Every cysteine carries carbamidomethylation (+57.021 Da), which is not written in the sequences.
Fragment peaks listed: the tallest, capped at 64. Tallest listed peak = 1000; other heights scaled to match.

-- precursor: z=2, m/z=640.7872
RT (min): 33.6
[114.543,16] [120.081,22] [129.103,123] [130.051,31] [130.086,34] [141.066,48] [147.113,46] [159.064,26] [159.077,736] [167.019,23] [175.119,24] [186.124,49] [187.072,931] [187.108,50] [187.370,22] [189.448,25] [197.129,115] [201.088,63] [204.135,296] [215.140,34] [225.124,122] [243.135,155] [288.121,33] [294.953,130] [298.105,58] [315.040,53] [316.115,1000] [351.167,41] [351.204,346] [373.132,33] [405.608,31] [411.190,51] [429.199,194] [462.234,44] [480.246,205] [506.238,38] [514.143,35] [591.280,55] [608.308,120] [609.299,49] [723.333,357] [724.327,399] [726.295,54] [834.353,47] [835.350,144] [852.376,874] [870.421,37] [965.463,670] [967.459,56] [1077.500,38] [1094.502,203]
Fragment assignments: 120.081 = immonium F | 129.103 = y1-18 | 130.086 = y1-17 | 147.113 = y1 | 159.077 = a2 | 186.124 = y2-18 | 187.072 = b2 | 187.108 = y2-17 | 201.088 = internal-AE | 204.135 = y2 | 215.140 = internal-EL-28 | 225.124 = internal-EL-18 | 243.135 = internal-EL | 288.121 = a3 | 298.105 = b3-18 | 316.115 = b3 | 351.204 = y3 | 411.190 = b4-18 | 429.199 = b4 | 462.234 = y4-18 | 480.246 = y4 | 591.280 = y5-17 | 608.308 = y5 | 723.333 = y6 | 835.350 = y7-17 | 852.376 = y7 | 965.463 = y8 | 1094.502 = y9
Assignment: DAELQ(+0.98)DQEFGK - 60%; else DAELQDQ(+0.98)EFGK - 40%
Localization is not certain.
From protein: 182 kDa tankyrase-1-binding protein (TNKS1BP1, Q9C0C2)

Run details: Material from Homo sapiens was analysed. Protein digestion was performed with trypsin. Spectra were acquired by HCD fragmentation.